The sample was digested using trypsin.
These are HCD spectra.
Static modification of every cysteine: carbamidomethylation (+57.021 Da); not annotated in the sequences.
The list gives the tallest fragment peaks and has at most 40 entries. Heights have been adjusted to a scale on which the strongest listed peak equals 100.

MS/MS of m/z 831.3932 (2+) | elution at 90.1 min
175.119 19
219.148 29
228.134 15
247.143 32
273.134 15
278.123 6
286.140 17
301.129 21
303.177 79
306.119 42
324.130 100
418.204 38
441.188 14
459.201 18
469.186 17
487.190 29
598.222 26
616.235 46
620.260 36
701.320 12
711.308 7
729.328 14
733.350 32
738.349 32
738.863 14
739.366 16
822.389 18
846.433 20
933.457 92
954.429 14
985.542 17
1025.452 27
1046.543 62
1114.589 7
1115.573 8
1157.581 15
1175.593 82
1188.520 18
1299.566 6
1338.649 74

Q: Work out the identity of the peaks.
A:
175.119,y1
303.177,y3
418.204,y4
620.260,y6
733.350,y7
846.433,y8
933.457,y9
1046.543,y10
1175.593,y11
1338.649,y12
738.349,y13^2
324.130,b3
487.190,b4
616.235,b5
729.328,b6
1157.581,y11-18
306.119,b3-18
469.186,b4-18
598.222,b5-18
711.308,b6-18
459.201,a4
701.320,a6
822.389,parent-18^2
273.134,internal HY-28
301.129,internal HY

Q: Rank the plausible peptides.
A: {"EGHYEISLLSDDGAR": "99%"}